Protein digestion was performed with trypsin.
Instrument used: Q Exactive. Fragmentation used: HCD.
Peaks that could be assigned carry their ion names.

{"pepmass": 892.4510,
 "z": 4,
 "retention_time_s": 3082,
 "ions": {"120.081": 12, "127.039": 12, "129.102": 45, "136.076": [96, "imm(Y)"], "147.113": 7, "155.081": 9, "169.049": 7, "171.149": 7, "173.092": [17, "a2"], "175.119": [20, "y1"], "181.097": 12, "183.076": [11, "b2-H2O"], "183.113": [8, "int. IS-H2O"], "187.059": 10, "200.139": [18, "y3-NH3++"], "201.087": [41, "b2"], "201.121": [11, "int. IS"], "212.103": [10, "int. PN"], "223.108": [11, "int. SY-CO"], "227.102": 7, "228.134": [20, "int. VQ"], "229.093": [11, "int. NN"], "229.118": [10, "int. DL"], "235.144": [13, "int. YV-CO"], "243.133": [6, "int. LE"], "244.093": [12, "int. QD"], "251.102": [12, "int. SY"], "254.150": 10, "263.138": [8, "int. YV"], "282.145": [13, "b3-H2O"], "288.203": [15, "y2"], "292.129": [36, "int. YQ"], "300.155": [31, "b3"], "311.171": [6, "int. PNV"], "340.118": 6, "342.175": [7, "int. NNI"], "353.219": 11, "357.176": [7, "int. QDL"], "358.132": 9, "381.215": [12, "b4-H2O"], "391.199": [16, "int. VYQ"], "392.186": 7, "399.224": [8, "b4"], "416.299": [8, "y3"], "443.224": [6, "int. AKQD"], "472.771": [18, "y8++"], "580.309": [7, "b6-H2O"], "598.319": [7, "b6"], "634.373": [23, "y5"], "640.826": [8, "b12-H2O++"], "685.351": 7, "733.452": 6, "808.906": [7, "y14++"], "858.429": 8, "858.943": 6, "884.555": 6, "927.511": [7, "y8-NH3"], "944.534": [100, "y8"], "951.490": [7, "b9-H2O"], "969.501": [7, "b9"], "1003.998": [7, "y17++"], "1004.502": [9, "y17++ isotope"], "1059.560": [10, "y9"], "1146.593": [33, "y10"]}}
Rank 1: EAVVQAKQDLESYVYQVENNISDPNVSMKLR
ID confidence: confident
Elemental formula: C154H248N42O53S
Monoisotopic mass: 3565.7723 Da
Explained intensity: 79%
Observed mass: 3565.775 Da